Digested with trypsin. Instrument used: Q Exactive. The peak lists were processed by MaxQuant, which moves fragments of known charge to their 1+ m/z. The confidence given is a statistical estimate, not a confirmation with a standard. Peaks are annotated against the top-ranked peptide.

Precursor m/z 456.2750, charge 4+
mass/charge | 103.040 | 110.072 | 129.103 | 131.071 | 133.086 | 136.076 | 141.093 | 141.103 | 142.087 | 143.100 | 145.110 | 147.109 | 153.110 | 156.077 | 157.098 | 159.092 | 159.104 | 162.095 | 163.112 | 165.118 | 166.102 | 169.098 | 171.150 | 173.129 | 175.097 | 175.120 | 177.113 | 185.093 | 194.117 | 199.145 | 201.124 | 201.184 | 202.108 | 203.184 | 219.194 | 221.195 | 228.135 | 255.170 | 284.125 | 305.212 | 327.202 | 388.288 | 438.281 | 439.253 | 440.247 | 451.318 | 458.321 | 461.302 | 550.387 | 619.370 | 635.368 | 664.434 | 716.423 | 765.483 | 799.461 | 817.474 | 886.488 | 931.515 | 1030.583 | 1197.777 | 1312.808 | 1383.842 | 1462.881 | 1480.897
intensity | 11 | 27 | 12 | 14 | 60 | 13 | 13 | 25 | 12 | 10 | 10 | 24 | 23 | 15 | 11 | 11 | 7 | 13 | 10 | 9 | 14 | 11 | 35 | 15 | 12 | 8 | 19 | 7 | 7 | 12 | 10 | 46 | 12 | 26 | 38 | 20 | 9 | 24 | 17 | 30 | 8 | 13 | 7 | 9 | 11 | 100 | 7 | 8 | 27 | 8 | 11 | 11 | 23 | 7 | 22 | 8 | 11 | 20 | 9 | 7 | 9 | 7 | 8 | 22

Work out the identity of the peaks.
451.32 [y1 +K[+304.2054]] | 550.39 [y2 +V] | 664.43 [y3 +N] | 765.48 [y4 +T] | 1197.78 [y5 +K[+304.2054]] | 1312.81 [y6 +D] | 438.28 [y6^3] | 1383.84 [y7 +A] | 1480.90 [y8 +P] | 142.09 [b1 +[+42.0106]-V] | 255.17 [b2 +L] | 439.25 [b4 +SP] | 1462.88 [y8-H2O] | 284.13 [int PAD] | 619.37 [int ADK[+304.2054]] | 716.42 [int PADK[+304.2054]] | 817.47 [int PADK[+304.2054]T] | 931.52 [int PADK[+304.2054]TN] | 305.21 [cleaved tag]

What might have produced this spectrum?
* [+42.0106]-VLSPADK[+304.2054]TNVK[+304.2054]: firm, 99%